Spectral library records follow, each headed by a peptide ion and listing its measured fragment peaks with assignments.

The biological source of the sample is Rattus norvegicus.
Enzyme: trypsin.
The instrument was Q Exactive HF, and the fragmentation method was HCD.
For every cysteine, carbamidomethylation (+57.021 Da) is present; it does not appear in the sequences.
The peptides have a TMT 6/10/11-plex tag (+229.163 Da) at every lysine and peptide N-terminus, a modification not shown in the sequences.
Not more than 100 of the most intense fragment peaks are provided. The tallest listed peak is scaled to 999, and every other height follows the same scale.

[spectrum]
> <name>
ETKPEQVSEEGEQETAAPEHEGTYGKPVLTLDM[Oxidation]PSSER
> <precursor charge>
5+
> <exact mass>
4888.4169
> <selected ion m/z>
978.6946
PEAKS
mass_to_charge=107.3412 | height=35
mass_to_charge=107.3627 | height=37
mass_to_charge=107.3851 | height=35
mass_to_charge=108.7402 | height=54
mass_to_charge=108.7624 | height=120
mass_to_charge=108.7848 | height=142
mass_to_charge=108.7938 | height=34
mass_to_charge=108.8070 | height=119
mass_to_charge=108.8293 | height=85
mass_to_charge=110.0718 | height=43 | label=Imm-H
mass_to_charge=138.0553 | height=32
mass_to_charge=175.1192 | height=61 | label=y1
mass_to_charge=204.0862 | height=62
mass_to_charge=230.1710 | height=38 | label=intact tag
mass_to_charge=258.1087 | height=32
mass_to_charge=304.3091 | height=43
mass_to_charge=341.1460 | height=36
mass_to_charge=409.2623 | height=90 | label=b3²⁺
mass_to_charge=522.3102 | height=56 | label=b5²⁺
mass_to_charge=586.3413 | height=72 | label=b6²⁺
mass_to_charge=635.8763 | height=198 | label=b7²⁺
mass_to_charge=658.3179 | height=58 | label=y6-CH4SO
mass_to_charge=679.3912 | height=71 | label=b8²⁺
mass_to_charge=687.0145 | height=67
mass_to_charge=714.6946 | height=91
mass_to_charge=720.6967 | height=56
mass_to_charge=722.3135 | height=147 | label=y6
mass_to_charge=738.3743 | height=71
mass_to_charge=743.9116 | height=118 | label=b9²⁺
mass_to_charge=788.0686 | height=81 | label=y19³⁺
mass_to_charge=808.4367 | height=182 | label=b10²⁺
mass_to_charge=836.9453 | height=86 | label=b11²⁺
mass_to_charge=842.1035 | height=69
mass_to_charge=863.4410 | height=272 | label=y21³⁺
mass_to_charge=883.1943 | height=54
mass_to_charge=883.4510 | height=83
mass_to_charge=883.6943 | height=133
mass_to_charge=887.1196 | height=70 | label=y22³⁺
mass_to_charge=887.7753 | height=51
mass_to_charge=889.1212 | height=70 | label=b20³⁺
mass_to_charge=889.4328 | height=89
mass_to_charge=901.4645 | height=295 | label=b12²⁺
mass_to_charge=923.1275 | height=41
mass_to_charge=932.1212 | height=111 | label=b21³⁺
mass_to_charge=932.7761 | height=108
mass_to_charge=939.4562 | height=50
mass_to_charge=944.8029 | height=43
mass_to_charge=951.4650 | height=65
mass_to_charge=960.4829 | height=42
mass_to_charge=960.7379 | height=43
mass_to_charge=962.4830 | height=42
mass_to_charge=962.8930 | height=46
mass_to_charge=964.4773 | height=53
mass_to_charge=964.6835 | height=32
mass_to_charge=965.5204 | height=135
mass_to_charge=965.8906 | height=299 | label=precursor-CH4SO⁵⁺
mass_to_charge=966.0863 | height=723 | label=precursor-CH4SO⁵⁺ iso1
mass_to_charge=966.2917 | height=999 | label=precursor-CH4SO⁵⁺ iso2
mass_to_charge=966.4920 | height=838 | label=precursor-CH4SO⁵⁺ iso3
mass_to_charge=966.6929 | height=468
mass_to_charge=969.5065 | height=39 | label=y15²⁺
mass_to_charge=970.0695 | height=54
mass_to_charge=970.2817 | height=65
mass_to_charge=970.4891 | height=96
mass_to_charge=970.8900 | height=34
mass_to_charge=972.4772 | height=33
mass_to_charge=975.0828 | height=68 | label=precursor-H2O⁵⁺
mass_to_charge=975.2844 | height=136 | label=precursor-NH3⁵⁺
mass_to_charge=975.4865 | height=203 | label=precursor-NH3⁵⁺ iso1
mass_to_charge=975.6884 | height=176 | label=precursor-NH3⁵⁺ iso2
mass_to_charge=975.8874 | height=164 | label=precursor-NH3⁵⁺ iso3
mass_to_charge=976.0892 | height=109
mass_to_charge=1016.5381 | height=59
mass_to_charge=1030.0065 | height=117 | label=b14²⁺
mass_to_charge=1030.5146 | height=192 | label=b14²⁺ iso1
mass_to_charge=1042.7791 | height=93
mass_to_charge=1043.0319 | height=174
mass_to_charge=1048.5526 | height=153 | label=y17²⁺
mass_to_charge=1051.4703 | height=40 | label=y9
mass_to_charge=1071.5289 | height=46 | label=b15-H2O²⁺
mass_to_charge=1080.5508 | height=67 | label=b15²⁺
mass_to_charge=1081.0522 | height=98 | label=b15²⁺ iso1
mass_to_charge=1107.0490 | height=55 | label=b16-H2O²⁺
mass_to_charge=1113.0758 | height=88 | label=y18²⁺
mass_to_charge=1116.0659 | height=152 | label=b16²⁺
mass_to_charge=1150.1017 | height=34
mass_to_charge=1151.5864 | height=346 | label=b17²⁺
mass_to_charge=1164.5590 | height=37 | label=y10
mass_to_charge=1181.5894 | height=59 | label=y19²⁺
mass_to_charge=1182.1139 | height=67
mass_to_charge=1184.3213 | height=53
mass_to_charge=1184.5763 | height=66
mass_to_charge=1262.6523 | height=116 | label=y21-CH4SO²⁺
mass_to_charge=1264.6245 | height=51 | label=b19²⁺
mass_to_charge=1294.6493 | height=316 | label=y21²⁺
mass_to_charge=1298.6741 | height=52
mass_to_charge=1330.1587 | height=58 | label=y22²⁺
mass_to_charge=1360.6633 | height=64 | label=y12
mass_to_charge=1365.6752 | height=35 | label=y23²⁺
mass_to_charge=1417.1824 | height=35 | label=b22-H2O²⁺
How sure: secure

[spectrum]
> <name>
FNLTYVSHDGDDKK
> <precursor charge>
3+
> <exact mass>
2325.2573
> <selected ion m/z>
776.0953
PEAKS
mass_to_charge=102.0555 | height=47
mass_to_charge=110.0718 | height=334 | label=Imm-H
mass_to_charge=120.0811 | height=79 | label=Imm-F
mass_to_charge=136.0759 | height=115 | label=Imm-Y
mass_to_charge=156.0771 | height=257
mass_to_charge=173.1499 | height=43
mass_to_charge=175.1192 | height=106
mass_to_charge=175.1563 | height=39
mass_to_charge=176.1597 | height=60
mass_to_charge=227.1028 | height=72
mass_to_charge=230.1705 | height=585 | label=intact tag
mass_to_charge=248.1812 | height=105
mass_to_charge=255.1454 | height=54
mass_to_charge=298.1405 | height=64
mass_to_charge=304.2938 | height=44
mass_to_charge=315.2609 | height=41
mass_to_charge=343.2544 | height=131
mass_to_charge=367.2713 | height=317 | label=y2²⁺
mass_to_charge=376.2764 | height=274 | label=y1
mass_to_charge=377.2385 | height=63 | label=b1
mass_to_charge=424.7849 | height=220 | label=y3²⁺
mass_to_charge=491.2842 | height=86 | label=b2
mass_to_charge=510.3120 | height=44
mass_to_charge=510.8089 | height=483 | label=y5²⁺
mass_to_charge=516.3079 | height=87
mass_to_charge=530.3565 | height=47
mass_to_charge=568.3234 | height=77 | label=y6²⁺
mass_to_charge=576.3902 | height=41
mass_to_charge=599.3332 | height=41
mass_to_charge=604.3673 | height=70 | label=b3
mass_to_charge=619.3334 | height=48
mass_to_charge=635.3526 | height=40
mass_to_charge=636.8488 | height=92 | label=y7²⁺
mass_to_charge=653.8438 | height=41 | label=b9²⁺
mass_to_charge=654.3441 | height=64 | label=b9²⁺ iso1
mass_to_charge=663.3513 | height=75
mass_to_charge=680.3673 | height=136 | label=y8²⁺
mass_to_charge=685.8076 | height=41
mass_to_charge=686.3110 | height=51
mass_to_charge=691.0494 | height=45
mass_to_charge=691.3806 | height=74
mass_to_charge=705.4179 | height=85 | label=b4
mass_to_charge=718.3269 | height=101
mass_to_charge=722.4421 | height=58
mass_to_charge=722.9440 | height=731
mass_to_charge=724.3901 | height=67
mass_to_charge=730.4056 | height=57
mass_to_charge=733.5387 | height=53 | label=y2
mass_to_charge=743.9470 | height=58
mass_to_charge=744.4610 | height=999
mass_to_charge=747.4224 | height=75
mass_to_charge=747.9332 | height=48
mass_to_charge=754.4021 | height=58
mass_to_charge=754.9128 | height=44
mass_to_charge=755.4147 | height=54
mass_to_charge=759.4244 | height=64
mass_to_charge=759.8808 | height=107
mass_to_charge=760.1359 | height=47
mass_to_charge=761.4148 | height=58
mass_to_charge=767.4299 | height=98
mass_to_charge=768.4171 | height=60
mass_to_charge=770.0886 | height=169 | label=precursor-H2O³⁺
mass_to_charge=770.4228 | height=274 | label=precursor-NH3³⁺
mass_to_charge=771.4043 | height=59
mass_to_charge=777.7298 | height=40
mass_to_charge=777.9250 | height=53
mass_to_charge=797.8770 | height=41
mass_to_charge=810.4189 | height=62
mass_to_charge=811.4266 | height=63 | label=y10²⁺
mass_to_charge=827.4517 | height=49
mass_to_charge=848.5659 | height=42 | label=y3
mass_to_charge=849.3737 | height=64
mass_to_charge=861.9575 | height=85 | label=y11²⁺
mass_to_charge=868.4764 | height=95 | label=b5
mass_to_charge=869.4691 | height=50
mass_to_charge=899.4968 | height=64
mass_to_charge=952.9793 | height=59
mass_to_charge=956.5244 | height=59
mass_to_charge=958.5123 | height=51
mass_to_charge=967.5434 | height=119 | label=b6
mass_to_charge=975.5195 | height=79 | label=y13²⁺
mass_to_charge=996.4271 | height=123
mass_to_charge=1020.6104 | height=80 | label=y5
mass_to_charge=1036.0608 | height=50
mass_to_charge=1036.5593 | height=111 | label=b7-H2O
mass_to_charge=1049.0526 | height=83
mass_to_charge=1054.5735 | height=71 | label=b7
mass_to_charge=1076.5648 | height=76
mass_to_charge=1084.5854 | height=166
mass_to_charge=1085.0781 | height=412
mass_to_charge=1135.6372 | height=69 | label=y6
mass_to_charge=1152.5312 | height=60
mass_to_charge=1233.4546 | height=83
mass_to_charge=1306.6744 | height=157 | label=b9
mass_to_charge=1359.7216 | height=48 | label=y8
mass_to_charge=1394.7463 | height=65
mass_to_charge=1395.7311 | height=56
mass_to_charge=1396.7411 | height=75
mass_to_charge=1478.7029 | height=49 | label=b11
mass_to_charge=1593.7272 | height=56 | label=b12
How sure: secure

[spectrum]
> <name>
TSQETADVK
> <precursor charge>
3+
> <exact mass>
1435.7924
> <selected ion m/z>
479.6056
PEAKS
mass_to_charge=101.0714 | height=106 | label=Imm-Q
mass_to_charge=102.0556 | height=199 | label=Imm-E
mass_to_charge=110.0718 | height=464
mass_to_charge=133.0612 | height=91
mass_to_charge=136.0758 | height=244
mass_to_charge=145.0974 | height=56
mass_to_charge=166.0528 | height=44
mass_to_charge=173.0558 | height=119
mass_to_charge=173.0914 | height=41
mass_to_charge=175.1193 | height=244
mass_to_charge=175.1562 | height=48
mass_to_charge=183.1497 | height=88
mass_to_charge=187.1078 | height=56
mass_to_charge=190.0822 | height=39
mass_to_charge=195.0766 | height=43
mass_to_charge=206.0815 | height=41
mass_to_charge=208.1127 | height=52
mass_to_charge=211.1439 | height=59
mass_to_charge=213.0872 | height=69
mass_to_charge=217.3570 | height=89
mass_to_charge=217.3955 | height=126
mass_to_charge=217.9099 | height=95
mass_to_charge=217.9313 | height=124
mass_to_charge=217.9516 | height=60
mass_to_charge=230.1465 | height=44
mass_to_charge=230.1707 | height=624 | label=intact tag
mass_to_charge=235.1075 | height=40
mass_to_charge=236.1064 | height=49
mass_to_charge=241.0813 | height=46
mass_to_charge=248.1809 | height=224
mass_to_charge=251.1505 | height=40
mass_to_charge=301.2072 | height=51
mass_to_charge=306.1673 | height=172
mass_to_charge=322.1923 | height=39
mass_to_charge=331.2173 | height=48 | label=b1
mass_to_charge=343.2571 | height=40
mass_to_charge=349.1761 | height=81
mass_to_charge=350.2038 | height=132
mass_to_charge=359.2146 | height=43
mass_to_charge=362.7108 | height=86
mass_to_charge=366.2418 | height=66
mass_to_charge=367.2259 | height=49
mass_to_charge=367.5695 | height=66
mass_to_charge=368.1713 | height=62
mass_to_charge=371.1839 | height=43
mass_to_charge=375.2732 | height=46
mass_to_charge=376.2762 | height=999 | label=y1
mass_to_charge=377.2337 | height=171
mass_to_charge=377.2859 | height=129
mass_to_charge=379.6981 | height=87
mass_to_charge=380.1938 | height=40
mass_to_charge=386.2141 | height=50
mass_to_charge=386.7152 | height=75
mass_to_charge=388.7028 | height=54
mass_to_charge=393.2359 | height=71
mass_to_charge=394.2281 | height=191
mass_to_charge=396.1677 | height=55
mass_to_charge=401.2187 | height=65
mass_to_charge=417.2655 | height=48
mass_to_charge=418.2497 | height=105 | label=b2
mass_to_charge=420.2813 | height=113
mass_to_charge=435.2784 | height=44
mass_to_charge=437.6153 | height=48
mass_to_charge=447.2466 | height=62
mass_to_charge=447.3133 | height=213
mass_to_charge=447.7316 | height=47
mass_to_charge=457.6066 | height=60
mass_to_charge=457.9320 | height=39
mass_to_charge=458.2794 | height=121
mass_to_charge=473.3280 | height=41
mass_to_charge=473.7844 | height=92
mass_to_charge=474.2691 | height=176
mass_to_charge=475.3464 | height=401 | label=y2
mass_to_charge=504.3353 | height=232
mass_to_charge=511.1953 | height=51
mass_to_charge=546.3093 | height=273 | label=b3
mass_to_charge=556.3345 | height=153
mass_to_charge=562.3392 | height=189
mass_to_charge=572.3553 | height=55 | label=y3-H2O
mass_to_charge=575.3737 | height=274
mass_to_charge=585.6938 | height=75
mass_to_charge=586.0280 | height=220
mass_to_charge=590.3723 | height=438 | label=y3
mass_to_charge=592.3638 | height=44
mass_to_charge=611.3260 | height=166
mass_to_charge=621.3459 | height=189
mass_to_charge=632.8347 | height=43
mass_to_charge=647.3644 | height=60
mass_to_charge=661.4089 | height=165 | label=y4
mass_to_charge=673.4055 | height=41
mass_to_charge=675.3516 | height=311 | label=b4
mass_to_charge=688.4577 | height=44
mass_to_charge=724.4127 | height=137
mass_to_charge=758.3856 | height=104 | label=b5-H2O
mass_to_charge=762.4534 | height=42 | label=y5
mass_to_charge=776.3992 | height=75 | label=b5
mass_to_charge=785.5082 | height=63
mass_to_charge=799.9833 | height=48
mass_to_charge=802.4584 | height=44
mass_to_charge=962.4523 | height=97
How sure: secure